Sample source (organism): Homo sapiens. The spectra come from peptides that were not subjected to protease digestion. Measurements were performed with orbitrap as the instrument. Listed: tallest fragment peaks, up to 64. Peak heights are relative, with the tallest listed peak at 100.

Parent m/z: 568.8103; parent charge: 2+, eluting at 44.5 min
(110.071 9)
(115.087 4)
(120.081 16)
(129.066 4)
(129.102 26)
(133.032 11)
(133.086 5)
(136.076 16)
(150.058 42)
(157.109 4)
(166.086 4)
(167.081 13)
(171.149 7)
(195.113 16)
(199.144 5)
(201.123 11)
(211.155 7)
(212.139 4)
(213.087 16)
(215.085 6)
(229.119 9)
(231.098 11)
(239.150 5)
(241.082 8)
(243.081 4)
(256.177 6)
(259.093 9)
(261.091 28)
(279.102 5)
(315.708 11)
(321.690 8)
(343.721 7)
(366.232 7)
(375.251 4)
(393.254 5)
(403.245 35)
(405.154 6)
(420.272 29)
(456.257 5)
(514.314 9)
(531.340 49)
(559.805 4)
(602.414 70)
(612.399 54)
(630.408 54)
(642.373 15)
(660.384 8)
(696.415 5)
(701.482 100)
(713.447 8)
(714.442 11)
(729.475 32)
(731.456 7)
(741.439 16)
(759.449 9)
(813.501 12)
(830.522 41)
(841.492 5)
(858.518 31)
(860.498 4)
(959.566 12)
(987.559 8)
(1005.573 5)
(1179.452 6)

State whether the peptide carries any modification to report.
No reportable modification.

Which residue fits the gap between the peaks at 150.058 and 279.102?
The difference is 129.044, which corresponds to glutamate (E), residue mass 129.043.

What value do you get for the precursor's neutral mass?
Taking the proton mass 1.00728 off the m/z and then multiplying by 2 gives 1135.606 Da.

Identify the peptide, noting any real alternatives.
RVFKVVEEM (prob. 99%)

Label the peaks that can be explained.
120.081 -> Imm-F, 150.058 -> y1, 239.150 -> b2-NH3, 256.177 -> b2, 261.091 -> y2-H2O, 279.102 -> y2, 315.708 -> b5^2, 375.251 -> a3, 403.245 -> b3, 514.314 -> b4-NH3, 531.340 -> b4, 559.805 -> parent-H2O^2, 602.414 -> a5, 612.399 -> b5-H2O, 630.408 -> b5, 701.482 -> a6, 729.475 -> b6, 830.522 -> a7, 841.492 -> b7-NH3, 858.518 -> b7, 959.566 -> a8, 987.559 -> b8